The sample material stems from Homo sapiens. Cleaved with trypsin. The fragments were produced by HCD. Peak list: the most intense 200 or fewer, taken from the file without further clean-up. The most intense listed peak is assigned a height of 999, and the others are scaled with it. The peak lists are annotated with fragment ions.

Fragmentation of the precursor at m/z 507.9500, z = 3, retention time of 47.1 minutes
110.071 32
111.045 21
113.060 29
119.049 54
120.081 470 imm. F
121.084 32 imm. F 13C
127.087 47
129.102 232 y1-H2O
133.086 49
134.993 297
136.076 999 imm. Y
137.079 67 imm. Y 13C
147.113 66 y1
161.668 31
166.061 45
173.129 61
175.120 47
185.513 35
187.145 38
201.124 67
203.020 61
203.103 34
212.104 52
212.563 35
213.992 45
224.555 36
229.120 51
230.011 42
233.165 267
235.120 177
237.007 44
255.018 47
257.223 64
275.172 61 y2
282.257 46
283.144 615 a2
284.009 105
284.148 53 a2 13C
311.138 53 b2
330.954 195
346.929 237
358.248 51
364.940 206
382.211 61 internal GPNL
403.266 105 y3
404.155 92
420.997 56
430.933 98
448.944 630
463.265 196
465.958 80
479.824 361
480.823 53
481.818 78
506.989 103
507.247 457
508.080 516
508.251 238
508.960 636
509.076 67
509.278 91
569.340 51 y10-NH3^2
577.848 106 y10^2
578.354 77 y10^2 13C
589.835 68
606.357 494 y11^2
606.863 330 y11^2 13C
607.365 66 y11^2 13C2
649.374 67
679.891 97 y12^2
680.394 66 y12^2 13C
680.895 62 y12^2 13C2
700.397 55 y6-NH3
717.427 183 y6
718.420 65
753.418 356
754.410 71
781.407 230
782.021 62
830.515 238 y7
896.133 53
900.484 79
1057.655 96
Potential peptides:
1. YFGPNLLNTVKQK (99%)
Share of listed intensity explained: 38%
Backbone bonds with an ion: 8 of 12
Neutral mass: 1520.828 Da